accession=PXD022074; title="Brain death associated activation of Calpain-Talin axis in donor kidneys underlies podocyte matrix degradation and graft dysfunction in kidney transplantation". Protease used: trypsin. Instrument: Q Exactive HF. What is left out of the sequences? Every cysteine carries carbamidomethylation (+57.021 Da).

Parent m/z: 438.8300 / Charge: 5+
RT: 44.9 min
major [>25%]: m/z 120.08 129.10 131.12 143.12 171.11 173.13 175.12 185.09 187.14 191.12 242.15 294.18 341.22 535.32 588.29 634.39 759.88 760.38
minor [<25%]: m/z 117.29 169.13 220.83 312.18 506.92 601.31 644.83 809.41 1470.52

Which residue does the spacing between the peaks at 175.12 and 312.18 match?
With a residue mass of 137.06, histidine (H) matches the gap of 137.06.

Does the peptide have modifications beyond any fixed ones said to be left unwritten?
No, none.

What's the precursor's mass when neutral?
The m/z less the proton mass (1.00728), all multiplied by 5, is 2189.114 Da.

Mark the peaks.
[(175.12, "y1 +R"), (312.18, "y2 +H"), (588.29, "y4 +FE"), (644.83, "y10++"), (759.88, "y12++ +TE"), (506.92, "y12+++"), (809.41, "y13++ +V"), (601.31, "y15+++ +SP"), (171.11, "b2 +AV"), (242.15, "b3 +A"), (143.12, "a2"), (185.09, "int SP"), (120.08, "imm(F)"), (760.38, "y12++ 13C")]

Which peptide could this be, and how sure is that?
AVAFSPVTELKKDTDFEHR (0.99)

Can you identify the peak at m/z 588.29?
The peak at m/z 588.29 is the ion y4, which here means the last 4 residues (FEHR), charge 1+.